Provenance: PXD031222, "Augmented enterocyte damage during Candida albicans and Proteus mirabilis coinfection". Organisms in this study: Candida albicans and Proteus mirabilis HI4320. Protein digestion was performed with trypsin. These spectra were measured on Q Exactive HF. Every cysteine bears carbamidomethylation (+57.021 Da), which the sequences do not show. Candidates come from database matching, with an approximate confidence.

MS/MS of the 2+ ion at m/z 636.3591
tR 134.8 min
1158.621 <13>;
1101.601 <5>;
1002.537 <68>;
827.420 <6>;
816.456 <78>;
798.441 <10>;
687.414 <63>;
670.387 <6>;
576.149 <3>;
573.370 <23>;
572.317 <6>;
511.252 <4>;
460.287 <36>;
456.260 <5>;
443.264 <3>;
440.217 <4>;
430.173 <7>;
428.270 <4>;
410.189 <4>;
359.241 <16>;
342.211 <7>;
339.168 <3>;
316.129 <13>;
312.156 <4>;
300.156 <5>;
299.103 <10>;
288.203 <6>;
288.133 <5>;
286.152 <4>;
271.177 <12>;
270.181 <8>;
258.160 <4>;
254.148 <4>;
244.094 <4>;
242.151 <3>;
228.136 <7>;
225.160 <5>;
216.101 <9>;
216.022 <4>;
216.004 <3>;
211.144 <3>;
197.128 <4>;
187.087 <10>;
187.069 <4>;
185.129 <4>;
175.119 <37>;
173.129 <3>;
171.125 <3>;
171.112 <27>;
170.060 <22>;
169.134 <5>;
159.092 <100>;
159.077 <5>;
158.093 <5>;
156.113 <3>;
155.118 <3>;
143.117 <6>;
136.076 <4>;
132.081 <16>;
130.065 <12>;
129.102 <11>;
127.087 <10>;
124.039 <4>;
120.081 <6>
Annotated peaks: {"a2": 143.117, "y1-NH3": 158.093, "imm. W": 159.092, "b2": 171.112, "y1": 175.119, "internal AL": 185.129, "internal NL": 228.136, "internal EN": 244.094, "b3": 270.181, "y2-NH3": 271.177, "internal WE-CO": 288.133, "y2": 288.203, "internal WE": 316.129, "y3-NH3": 342.211, "y3": 359.241, "internal WEN": 430.173, "y4-NH3": 443.264, "b4": 456.260, "y4": 460.287, "y5": 573.370, "y6-NH3": 670.387, "y6": 687.414, "y7-H2O": 798.441, "y7": 816.456, "y8": 1002.537, "y9": 1101.601, "y10": 1158.621}
Peptide candidates:
1. LGVWENLTALR (confident, 99%)
Calculated mass: 1270.7034 Da; Error: +0.2 ppm; Matched intensity: 73%; Precursor neutral mass: 1270.704 Da; Order not fixed by the main ion series: none